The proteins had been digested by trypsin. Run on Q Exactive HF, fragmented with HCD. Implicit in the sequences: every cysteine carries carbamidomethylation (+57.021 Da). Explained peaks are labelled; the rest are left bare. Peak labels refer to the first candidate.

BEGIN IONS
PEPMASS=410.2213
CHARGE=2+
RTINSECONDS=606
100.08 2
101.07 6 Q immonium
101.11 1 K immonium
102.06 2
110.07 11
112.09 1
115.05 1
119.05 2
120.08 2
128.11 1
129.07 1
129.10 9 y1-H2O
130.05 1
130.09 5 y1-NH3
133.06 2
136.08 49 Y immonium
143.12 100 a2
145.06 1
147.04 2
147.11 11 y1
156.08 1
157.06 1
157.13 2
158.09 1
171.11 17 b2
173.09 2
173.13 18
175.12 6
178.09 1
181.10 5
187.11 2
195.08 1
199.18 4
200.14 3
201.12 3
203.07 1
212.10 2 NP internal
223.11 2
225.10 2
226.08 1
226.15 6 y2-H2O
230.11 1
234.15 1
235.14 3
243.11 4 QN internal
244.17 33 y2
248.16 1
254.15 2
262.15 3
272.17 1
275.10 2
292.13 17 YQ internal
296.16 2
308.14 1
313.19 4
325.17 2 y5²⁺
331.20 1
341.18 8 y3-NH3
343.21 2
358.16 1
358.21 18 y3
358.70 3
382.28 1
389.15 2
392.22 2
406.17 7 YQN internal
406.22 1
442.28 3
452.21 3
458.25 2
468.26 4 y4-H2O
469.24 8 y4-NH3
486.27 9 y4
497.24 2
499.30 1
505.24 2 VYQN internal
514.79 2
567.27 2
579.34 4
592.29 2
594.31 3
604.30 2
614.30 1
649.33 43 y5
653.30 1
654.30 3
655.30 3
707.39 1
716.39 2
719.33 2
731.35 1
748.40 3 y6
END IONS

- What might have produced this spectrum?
  1. AVYQNPK, probability 99%

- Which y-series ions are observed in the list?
  y1, y2, y3, y4, y5 and y6.

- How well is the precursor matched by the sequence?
  The expected m/z is 410.2216, making the error -0.7 ppm.

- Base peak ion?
  m/z 143.12 represents a2, namely the first 2 residues (AV), charge 1+, minus CO.